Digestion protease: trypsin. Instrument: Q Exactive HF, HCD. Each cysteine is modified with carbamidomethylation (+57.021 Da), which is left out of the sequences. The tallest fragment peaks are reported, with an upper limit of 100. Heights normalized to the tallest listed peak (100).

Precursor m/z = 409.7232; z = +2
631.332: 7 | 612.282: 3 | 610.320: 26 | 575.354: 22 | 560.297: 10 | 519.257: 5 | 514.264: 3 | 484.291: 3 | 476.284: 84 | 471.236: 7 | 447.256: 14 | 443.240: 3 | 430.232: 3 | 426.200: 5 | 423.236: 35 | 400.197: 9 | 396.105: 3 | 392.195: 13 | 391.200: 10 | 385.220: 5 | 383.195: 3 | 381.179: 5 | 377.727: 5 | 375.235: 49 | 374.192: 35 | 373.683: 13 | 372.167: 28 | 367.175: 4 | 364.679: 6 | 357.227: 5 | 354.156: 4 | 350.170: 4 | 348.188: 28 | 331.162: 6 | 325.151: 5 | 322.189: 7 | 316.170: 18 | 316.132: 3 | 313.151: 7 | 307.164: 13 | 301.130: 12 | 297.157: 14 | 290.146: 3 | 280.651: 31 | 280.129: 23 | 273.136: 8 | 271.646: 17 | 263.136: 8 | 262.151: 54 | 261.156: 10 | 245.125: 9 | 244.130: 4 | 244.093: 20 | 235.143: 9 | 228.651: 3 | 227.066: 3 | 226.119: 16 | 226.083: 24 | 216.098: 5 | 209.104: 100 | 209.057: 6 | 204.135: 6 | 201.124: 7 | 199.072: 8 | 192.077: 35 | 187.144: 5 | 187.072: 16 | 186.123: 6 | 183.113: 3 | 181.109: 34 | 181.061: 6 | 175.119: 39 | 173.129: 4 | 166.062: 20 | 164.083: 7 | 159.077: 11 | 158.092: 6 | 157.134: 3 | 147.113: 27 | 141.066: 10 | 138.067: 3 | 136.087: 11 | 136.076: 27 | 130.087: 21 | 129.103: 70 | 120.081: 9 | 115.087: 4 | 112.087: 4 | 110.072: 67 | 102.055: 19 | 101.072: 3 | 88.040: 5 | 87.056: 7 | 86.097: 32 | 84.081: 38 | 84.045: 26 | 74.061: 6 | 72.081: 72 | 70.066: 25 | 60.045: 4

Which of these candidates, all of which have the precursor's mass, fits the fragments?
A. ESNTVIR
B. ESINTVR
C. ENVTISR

Pick C, ENVTISR.

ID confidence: confident, 99%
Labelled peaks:
- 60.045: imm S
- 72.081: imm V
- 74.061: imm T
- 84.045: imm E-H2O
- 86.097: imm L/I
- 87.056: imm N
- 102.055: a1
- 112.087: imm R-NH3
- 158.092: y1-NH3
- 175.119: y1
- 216.098: a2
- 226.083: b2-H2O
- 227.066: b2-NH3
- 244.093: b2
- 245.125: y2-NH3
- 262.151: y2
- 325.151: b3-H2O
- 357.227: y3-H2O
- 375.235: y3
- 426.200: b4-H2O
- 476.284: y4
- 575.354: y5